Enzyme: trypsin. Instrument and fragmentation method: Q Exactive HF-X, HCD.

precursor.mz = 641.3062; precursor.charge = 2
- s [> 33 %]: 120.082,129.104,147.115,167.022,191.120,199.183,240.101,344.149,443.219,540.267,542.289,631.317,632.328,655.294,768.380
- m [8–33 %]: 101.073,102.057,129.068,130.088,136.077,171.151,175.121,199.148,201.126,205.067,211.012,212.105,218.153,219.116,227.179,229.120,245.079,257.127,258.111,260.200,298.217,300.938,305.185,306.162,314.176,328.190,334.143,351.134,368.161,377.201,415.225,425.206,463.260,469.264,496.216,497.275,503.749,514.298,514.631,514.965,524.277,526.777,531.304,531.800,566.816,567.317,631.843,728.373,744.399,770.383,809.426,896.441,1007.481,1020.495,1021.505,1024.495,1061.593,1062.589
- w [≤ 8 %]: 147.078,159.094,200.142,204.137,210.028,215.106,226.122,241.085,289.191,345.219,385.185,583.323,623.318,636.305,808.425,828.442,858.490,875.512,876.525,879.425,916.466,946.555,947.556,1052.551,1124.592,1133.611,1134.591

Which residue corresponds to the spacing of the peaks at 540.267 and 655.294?
Taking the difference yields 115.027, in agreement with aspartate (D), residue mass 115.027.

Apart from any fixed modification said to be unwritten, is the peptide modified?
The answer is no.

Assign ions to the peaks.
175.121: y1 +R
306.162: y2 +M
377.201: y3 +A
540.267: y4 +Y
655.294: y5 +D
768.380: y6 +L
896.441: y7 +Q
1024.495: y8 +Q
258.111: b2 +EQ
1007.481: y8-NH3
503.749: y8-H2O++
240.101: b2-H2O
241.085: b2-NH3
368.161: b3-H2O
496.216: b4-H2O
102.057: a1
385.185: int(QQQ)
101.073: imm(Q)
136.077: imm(Y)

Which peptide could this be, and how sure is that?
EQQQLDYAMR
How sure: 99%
Could also be: none close

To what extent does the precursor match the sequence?
The error is +12.4 ppm relative to the theoretical m/z of 641.2982.

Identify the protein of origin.
Plasmid recombination protein (KII88_00060, A0AB35FW34, Leuconostoc gelidum), residues 314 to 323 (not unique: other genes encoding it, 2).

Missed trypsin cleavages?
None present.

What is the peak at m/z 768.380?
The peak at m/z 768.380 comes from y6, that is, the last 6 residues (LDYAMR), charge 1+.